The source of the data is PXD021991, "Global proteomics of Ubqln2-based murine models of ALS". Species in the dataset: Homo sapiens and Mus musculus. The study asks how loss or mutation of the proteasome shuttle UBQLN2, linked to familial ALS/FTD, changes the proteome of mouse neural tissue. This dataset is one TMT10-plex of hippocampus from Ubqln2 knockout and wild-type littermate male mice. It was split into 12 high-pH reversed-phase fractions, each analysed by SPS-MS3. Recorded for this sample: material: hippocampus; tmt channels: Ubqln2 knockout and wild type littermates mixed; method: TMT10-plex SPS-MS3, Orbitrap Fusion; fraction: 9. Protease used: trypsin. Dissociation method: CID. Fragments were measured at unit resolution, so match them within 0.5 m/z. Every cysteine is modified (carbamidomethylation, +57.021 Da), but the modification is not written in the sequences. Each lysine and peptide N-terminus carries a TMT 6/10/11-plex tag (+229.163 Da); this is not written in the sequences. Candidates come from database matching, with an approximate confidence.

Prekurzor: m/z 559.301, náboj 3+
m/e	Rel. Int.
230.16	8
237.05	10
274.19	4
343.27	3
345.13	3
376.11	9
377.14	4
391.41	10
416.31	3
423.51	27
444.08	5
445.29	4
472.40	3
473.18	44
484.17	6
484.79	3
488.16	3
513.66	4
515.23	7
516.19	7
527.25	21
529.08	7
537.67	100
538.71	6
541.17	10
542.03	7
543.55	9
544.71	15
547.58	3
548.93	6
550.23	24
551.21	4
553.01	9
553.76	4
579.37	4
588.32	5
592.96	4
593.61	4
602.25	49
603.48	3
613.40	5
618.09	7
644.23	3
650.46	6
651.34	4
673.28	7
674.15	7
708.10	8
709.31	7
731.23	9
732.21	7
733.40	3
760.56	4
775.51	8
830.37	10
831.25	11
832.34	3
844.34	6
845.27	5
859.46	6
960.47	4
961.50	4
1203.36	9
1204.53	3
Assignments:
* 376.11 = y1 +K
* 473.18 = y2 +P
* 237.05 = y2(2+)
* 588.32 = y3 +D
* 537.67 = y8(2+)
* 515.23 = b3 +VSV
* 731.23 = b5 +SE
* 859.46 = b6 +Q
* 544.71 = b9(2+) +DGG
* 1203.36 = b10 +D
* 602.25 = b4 or b10(2+)
* 1204.53 = b10 iso1
Proposed sequence: VSVSEQDGGDPK (99%)
Modified residues: only the fixed ones
Monoisotopic mass: 1674.8830 Da
Explained intensity: 44%
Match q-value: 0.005
From protein: SUN domain-containing ossification factor (Suco, Q8C341)
Protein positions: 220-231
Species: Mus musculus
Observed mass: 1674.881 Da
Order not fixed by the main ion series: V1-V3, D7-G9